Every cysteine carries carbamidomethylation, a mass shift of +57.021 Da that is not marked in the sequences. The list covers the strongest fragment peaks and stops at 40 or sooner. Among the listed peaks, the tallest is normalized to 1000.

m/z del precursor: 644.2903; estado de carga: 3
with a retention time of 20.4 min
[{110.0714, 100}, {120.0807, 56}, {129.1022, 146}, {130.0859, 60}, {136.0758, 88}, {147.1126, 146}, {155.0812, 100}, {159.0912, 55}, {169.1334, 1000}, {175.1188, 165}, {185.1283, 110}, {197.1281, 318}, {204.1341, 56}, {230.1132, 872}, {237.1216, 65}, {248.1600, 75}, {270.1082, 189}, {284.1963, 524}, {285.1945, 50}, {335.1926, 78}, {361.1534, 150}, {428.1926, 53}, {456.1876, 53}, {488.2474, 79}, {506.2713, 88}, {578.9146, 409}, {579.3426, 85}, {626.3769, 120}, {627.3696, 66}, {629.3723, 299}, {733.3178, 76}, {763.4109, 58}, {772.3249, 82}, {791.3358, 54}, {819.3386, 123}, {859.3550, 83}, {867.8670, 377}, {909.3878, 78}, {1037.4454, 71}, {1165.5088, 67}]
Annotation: 147.1126 y1, 248.1600 y2, 335.1926 y3, 772.3249 y6, 909.3878 y7, 1037.4454 y9, 1165.5088 y11, 733.3178 y13^2, 819.3386 y15^2, 867.8670 y16^2, 578.9146 y16^3, 197.1281 b2, 129.1022 y1-H2O, 130.0859 y1-NH3, 859.3550 y16-NH3^2, 169.1334 a2, 155.0812 internal-PG, 270.1082 internal-PGD, 456.1876 internal-PGDW, 110.0714 imm(H), 136.0758 imm(Y), 159.0912 imm(W)
Suggested sequence: PVPGDWNGAGAHCNYSTK
Confidence: very strong, 99%
Molecular formula: C83H119N25O27S | Calculated monoisotopic mass: 1929.8428 Da | Precursor error: +3.2 ppm | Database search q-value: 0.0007 | Species: Arabidopsis thaliana | Neutral mass: 1929.849 Da | Order taken from the database: P1-V2, G4-D5, W6-N7, G8-A9, G10-A11, C13-Y15

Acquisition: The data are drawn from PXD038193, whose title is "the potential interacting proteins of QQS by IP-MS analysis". Taxonomy: Arabidopsis thaliana. The sample: material: anthers; time: flower stage 12-15; genotype: QQS overexpression (35S:QQS-Flag); extract: anti-FLAG immunoprecipitation. enzyme=trypsin. Tandem mass spectra were obtained on LTQ by means of HCD fragmentation.